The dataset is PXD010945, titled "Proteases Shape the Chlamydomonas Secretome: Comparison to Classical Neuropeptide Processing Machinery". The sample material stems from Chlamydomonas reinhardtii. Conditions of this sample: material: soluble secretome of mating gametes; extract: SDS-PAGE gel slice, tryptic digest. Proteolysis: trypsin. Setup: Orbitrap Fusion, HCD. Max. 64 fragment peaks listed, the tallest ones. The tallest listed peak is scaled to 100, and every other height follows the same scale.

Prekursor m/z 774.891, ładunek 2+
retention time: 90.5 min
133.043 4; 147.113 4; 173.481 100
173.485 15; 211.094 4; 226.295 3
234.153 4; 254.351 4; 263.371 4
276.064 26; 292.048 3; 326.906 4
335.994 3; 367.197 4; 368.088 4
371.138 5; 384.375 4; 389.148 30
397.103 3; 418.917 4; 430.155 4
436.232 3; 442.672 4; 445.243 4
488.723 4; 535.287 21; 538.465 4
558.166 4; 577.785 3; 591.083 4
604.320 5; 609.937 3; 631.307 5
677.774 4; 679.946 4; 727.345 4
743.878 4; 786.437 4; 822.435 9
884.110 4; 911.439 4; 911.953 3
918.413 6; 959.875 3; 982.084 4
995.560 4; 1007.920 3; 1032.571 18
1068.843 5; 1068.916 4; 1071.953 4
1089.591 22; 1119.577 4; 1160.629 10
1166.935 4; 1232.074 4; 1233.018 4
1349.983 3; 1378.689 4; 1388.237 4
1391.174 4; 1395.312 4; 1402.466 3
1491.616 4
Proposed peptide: C(cam)DLAGPLSSLPAGYK
Confidence: 99%
Mods: carbamidomethylation on C1 | Formula: C68H109N17O22S | Bonds covered: 8 of 14 | Protein match: Uncharacterized protein (CHLRE_09g406600v5, A8J7S1) | Taxon: Chlamydomonas reinhardtii
Peak assignments: 389.148 [b3], 276.064 [b2], 1089.591 [y11], 535.287 [y5], 1032.571 [y10], 1160.629 [y12], 822.435 [y8], 371.138 [b3-H2O], 133.043 [a1], 367.197 [y3], 147.113 [y1], 727.345 [b7]